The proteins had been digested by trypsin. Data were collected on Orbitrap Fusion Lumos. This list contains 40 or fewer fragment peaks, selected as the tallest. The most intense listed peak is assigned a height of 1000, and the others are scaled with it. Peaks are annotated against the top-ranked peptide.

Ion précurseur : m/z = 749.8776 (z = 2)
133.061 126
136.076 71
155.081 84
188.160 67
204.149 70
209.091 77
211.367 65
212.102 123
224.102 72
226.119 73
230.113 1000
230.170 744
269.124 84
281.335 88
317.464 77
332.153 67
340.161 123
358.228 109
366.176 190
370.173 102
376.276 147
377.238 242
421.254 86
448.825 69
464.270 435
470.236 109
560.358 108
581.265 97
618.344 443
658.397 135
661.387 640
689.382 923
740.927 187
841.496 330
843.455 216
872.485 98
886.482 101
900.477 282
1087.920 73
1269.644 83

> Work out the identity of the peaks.
133.061 y1; 155.081 internal-PG; 212.102 y2-H2O; 226.119 internal-QP; 230.113 y2; 230.170 tag ion; 269.124 internal-GGPG; 340.161 y3-H2O; 366.176 internal-PGGPG; 370.173 internal-PGSQ; 377.238 b1; 464.270 b2; 581.265 y6-H2O; 618.344 b4; 661.387 a5; 689.382 b5; 843.455 b7; 872.485 a8; 900.477 b8; 1269.644 b12

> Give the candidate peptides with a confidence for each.
(tmt)-FSPGAPGGPGSQPN
Probability: 0.99

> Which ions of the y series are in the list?
y1 and y2.

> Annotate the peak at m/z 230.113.
m/z 230.113 is due to y2, that is, the last 2 residues (PN), charge 1+.

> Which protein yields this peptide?
Zyxin (ZYX, A0A8C0Q2X9), residues 423 to 436.

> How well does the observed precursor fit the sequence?
Referenced to the computed m/z of 749.8780, the error is -0.6 ppm.